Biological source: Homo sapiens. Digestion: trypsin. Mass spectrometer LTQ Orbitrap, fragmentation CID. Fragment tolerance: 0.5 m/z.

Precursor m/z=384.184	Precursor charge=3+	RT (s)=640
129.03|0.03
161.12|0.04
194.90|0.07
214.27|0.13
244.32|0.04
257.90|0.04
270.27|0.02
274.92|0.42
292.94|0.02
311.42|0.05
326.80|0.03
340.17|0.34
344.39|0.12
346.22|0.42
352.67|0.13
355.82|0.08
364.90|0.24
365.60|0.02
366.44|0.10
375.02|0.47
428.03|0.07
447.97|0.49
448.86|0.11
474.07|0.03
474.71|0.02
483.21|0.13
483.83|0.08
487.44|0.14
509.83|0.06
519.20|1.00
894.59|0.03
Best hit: GGAASGSDSADKK - fairly confident
Modifications: none; Elemental formula: C44H75N15O21; Bonds covered: 6 of 12; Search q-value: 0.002; Protein: Peptidyl-prolyl cis-trans isomerase NIMA-interacting 4 (PIN4, Q9Y237); Position in protein: 15-27; Taxon: Homo sapiens; Precursor neutral mass: 1149.530 Da
Ions assigned: 274.92 -> y5^2+, 270.27 -> y8^3+, 894.59 -> y9, 447.97 -> y9^2+, 483.21 -> y10^2+, 519.20 -> y11^2+, 365.60 -> y12^3+, 344.39 -> b5, 509.83 -> y11-H2O^2+